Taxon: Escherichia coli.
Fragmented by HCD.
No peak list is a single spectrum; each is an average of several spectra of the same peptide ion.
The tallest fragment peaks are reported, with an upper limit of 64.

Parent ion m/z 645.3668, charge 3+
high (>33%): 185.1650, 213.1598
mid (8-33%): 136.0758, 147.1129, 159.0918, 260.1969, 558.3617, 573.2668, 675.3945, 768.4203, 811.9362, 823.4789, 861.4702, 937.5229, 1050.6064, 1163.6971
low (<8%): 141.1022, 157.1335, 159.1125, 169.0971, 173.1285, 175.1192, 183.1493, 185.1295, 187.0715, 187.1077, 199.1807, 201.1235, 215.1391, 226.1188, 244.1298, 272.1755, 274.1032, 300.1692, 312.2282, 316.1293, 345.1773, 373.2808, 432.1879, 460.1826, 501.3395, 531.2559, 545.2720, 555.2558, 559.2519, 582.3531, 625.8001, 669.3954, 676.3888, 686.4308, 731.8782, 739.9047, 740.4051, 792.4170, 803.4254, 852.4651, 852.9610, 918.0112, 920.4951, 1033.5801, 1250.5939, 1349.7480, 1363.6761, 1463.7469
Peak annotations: 185.1650 -> a2 | 213.1598 -> b2 | 861.4702 -> y15++ | 811.9362 -> y14++ | 1050.6064 -> y9 | 937.5229 -> y8 | 147.1129 -> y1 | 159.0918 -> immonium W | 823.4789 -> y7 | 1163.6971 -> y10 | 768.4203 -> y13++ | 260.1969 -> y2 | 675.3945 -> y11++ | 558.3617 -> y5 | 460.1826 -> internal-SGEW | 187.1077 -> internal-VS | 274.1032 -> internal-SGE | 852.9610 -> y15-NH3++ | 373.2808 -> y3 | 803.4254 -> y14-NH3++ | 159.1125 -> internal-VS-CO | 582.3531 -> y10++ | 312.2282 -> b3 | 226.1188 -> internal-VSG-H2O | 244.1298 -> internal-VSG | 920.4951 -> y8-NH3 | 740.4051 -> y12++ isotope | 1033.5801 -> y9-NH3 | 501.3395 -> y4 | 852.4651 -> y15-H2O++ | 272.1755 -> internal-WL-CO | 187.0715 -> internal-GE | 316.1293 -> internal-EW | 918.0112 -> y16++ | 300.1692 -> internal-WL | 169.0971 -> internal-VS-H2O | 739.9047 -> y12++ | 669.3954 -> y6-NH3
Sequences that fit: {"VIVSGEWLLNHQGQLIK": 0.99}
Intensity explained: 81% | Backbone bonds with an ion: 15 of 16 | Protein's organism: Escherichia coli | Order taken from the database: H11-Q12